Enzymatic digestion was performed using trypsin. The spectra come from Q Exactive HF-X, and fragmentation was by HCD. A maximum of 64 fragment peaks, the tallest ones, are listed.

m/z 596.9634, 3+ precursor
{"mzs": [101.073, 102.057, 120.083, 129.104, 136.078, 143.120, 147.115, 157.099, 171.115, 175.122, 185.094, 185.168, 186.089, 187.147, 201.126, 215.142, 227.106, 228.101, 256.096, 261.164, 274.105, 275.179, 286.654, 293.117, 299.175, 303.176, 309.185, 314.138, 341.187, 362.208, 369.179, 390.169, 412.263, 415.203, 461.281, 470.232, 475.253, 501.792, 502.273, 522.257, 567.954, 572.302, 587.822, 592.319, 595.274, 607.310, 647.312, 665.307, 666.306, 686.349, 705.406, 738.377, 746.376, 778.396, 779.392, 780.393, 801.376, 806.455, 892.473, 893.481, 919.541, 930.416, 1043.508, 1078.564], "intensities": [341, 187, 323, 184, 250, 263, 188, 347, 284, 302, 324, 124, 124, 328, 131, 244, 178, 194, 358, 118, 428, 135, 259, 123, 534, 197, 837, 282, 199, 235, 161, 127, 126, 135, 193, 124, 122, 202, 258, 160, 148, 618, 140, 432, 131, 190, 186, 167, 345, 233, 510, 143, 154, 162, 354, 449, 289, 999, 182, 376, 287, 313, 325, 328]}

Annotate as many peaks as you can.
- 102.057: imm. E
- 136.078: imm. Y
- 157.099: a2
- 175.122: y1
- 185.094: b2
- 286.654: y4++
- 314.138: b3
- 390.169: internal PEY
- 475.253: y3
- 522.257: y8++
- 567.954: y14+++
- 572.302: y4
- 607.310: y10++
- 647.312: b6
- 686.349: y5
- 738.377: y12++
- 746.376: b7
- 801.376: y6
- 930.416: y7
- 1043.508: y8

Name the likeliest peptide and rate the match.
SPEYVAVLEDNPYHR
Certainty: high
Other candidates: none in contention